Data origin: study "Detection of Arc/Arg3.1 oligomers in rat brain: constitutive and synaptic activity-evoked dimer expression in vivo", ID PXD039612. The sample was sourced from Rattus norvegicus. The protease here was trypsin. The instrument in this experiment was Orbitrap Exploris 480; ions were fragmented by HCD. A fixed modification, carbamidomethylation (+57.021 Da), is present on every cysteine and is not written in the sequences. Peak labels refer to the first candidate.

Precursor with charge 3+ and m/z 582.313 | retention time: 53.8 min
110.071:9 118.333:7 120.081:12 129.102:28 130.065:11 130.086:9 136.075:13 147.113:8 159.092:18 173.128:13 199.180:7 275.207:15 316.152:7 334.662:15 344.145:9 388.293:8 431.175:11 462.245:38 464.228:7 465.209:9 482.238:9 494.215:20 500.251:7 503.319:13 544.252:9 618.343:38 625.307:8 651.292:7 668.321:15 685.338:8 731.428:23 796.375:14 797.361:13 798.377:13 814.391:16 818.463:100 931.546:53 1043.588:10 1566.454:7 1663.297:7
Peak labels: 147.11 y1 +K | 275.21 y2 +K | 388.29 y3 +L | 503.32 y4 +D | 618.34 y5 +D | 731.43 y6 +L | 818.46 y7 +S | 931.55 y8 +L | 500.25 b4 | 814.39 b6 +WQ | 129.10 y1-H2O | 130.09 y1-NH3 | 482.24 b4-H2O | 668.32 b5-H2O | 334.66 b5-H2O²⁺ | 796.38 b6-H2O | 797.36 b6-NH3 | 316.15 int SLD | 344.15 int LDD | 431.18 int SLDD | 159.09 W immonium
Peptide candidates: {"EKNQWQLSLDDLKK": "99%"}
Formula: C77H125N21O25
Theoretical neutral mass: 1743.9155 Da
From protein: 2',3'-cyclic-nucleotide 3'-phosphodiesterase (Cnp, P13233)
Residues the ladder does not order: E1-Q4, W5-Q6